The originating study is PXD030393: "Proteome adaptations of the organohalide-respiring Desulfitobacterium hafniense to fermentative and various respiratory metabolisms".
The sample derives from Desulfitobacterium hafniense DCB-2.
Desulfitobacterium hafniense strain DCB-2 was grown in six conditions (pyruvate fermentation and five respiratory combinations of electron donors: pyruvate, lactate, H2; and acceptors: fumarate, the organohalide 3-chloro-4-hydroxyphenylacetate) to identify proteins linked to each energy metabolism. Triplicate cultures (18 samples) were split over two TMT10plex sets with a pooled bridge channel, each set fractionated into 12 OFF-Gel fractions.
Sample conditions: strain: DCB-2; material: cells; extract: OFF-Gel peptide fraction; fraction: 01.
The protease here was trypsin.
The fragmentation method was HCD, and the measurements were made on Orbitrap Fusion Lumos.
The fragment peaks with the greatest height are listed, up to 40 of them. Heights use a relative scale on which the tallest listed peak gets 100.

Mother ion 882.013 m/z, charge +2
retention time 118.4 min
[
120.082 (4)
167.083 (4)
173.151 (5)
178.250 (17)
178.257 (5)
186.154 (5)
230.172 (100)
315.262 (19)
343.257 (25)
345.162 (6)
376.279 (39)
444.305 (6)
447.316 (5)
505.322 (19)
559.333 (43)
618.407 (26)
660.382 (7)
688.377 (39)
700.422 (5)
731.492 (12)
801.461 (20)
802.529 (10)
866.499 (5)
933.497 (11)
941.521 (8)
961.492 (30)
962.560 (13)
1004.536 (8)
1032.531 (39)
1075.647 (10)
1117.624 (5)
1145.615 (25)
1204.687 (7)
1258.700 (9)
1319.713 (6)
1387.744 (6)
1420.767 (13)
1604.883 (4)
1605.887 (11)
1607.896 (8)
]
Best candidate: [TMT6plex]-ITDELC[Carbamidomethyl]AILEK[TMT6plex]
Match confidence: 0.99
Not ruled out: -
PTMs: a TMT 6/10/11-plex tag on the N-terminus, carbamidomethylation on C6 and a TMT 6/10/11-plex tag on K11; Chemical formula: C72[13C]8H137N15[15N]2O24S; Calculated mass: 1761.9952 Da; Protein: Lysine 2,3-aminomutase YodO family protein (Dhaf_1337, B8G275); Protein positions: 256-266; Species: Desulfitobacterium hafniense
Assignments:
| m/z | ion |
|---|---|
| 230.172 | intact tag |
| 559.333 | b3 |
| 376.279 | y1 |
| 688.377 | b4 |
| 1032.531 | b7 |
| 961.492 | b6 |
| 618.407 | y3 |
| 1145.615 | b8 |
| 343.257 | b1 |
| 801.461 | b5 |
| 315.262 | a1 |
| 505.322 | y2 |
| 1420.767 | y10 |
| 962.560 | y6 |
| 731.492 | y4 |
| 933.497 | a6 |
| 802.529 | y5 |
| 1075.647 | y7 |
| 1258.700 | b9 |
| 1004.536 | a7 |
| 1204.687 | y8 |
| 660.382 | a4 |
| 1387.744 | b10 |
| 444.305 | b2 |
| 1319.713 | y9 |
| 345.162 | int LC[Carbamidomethyl]A |
| 1117.624 | a8 |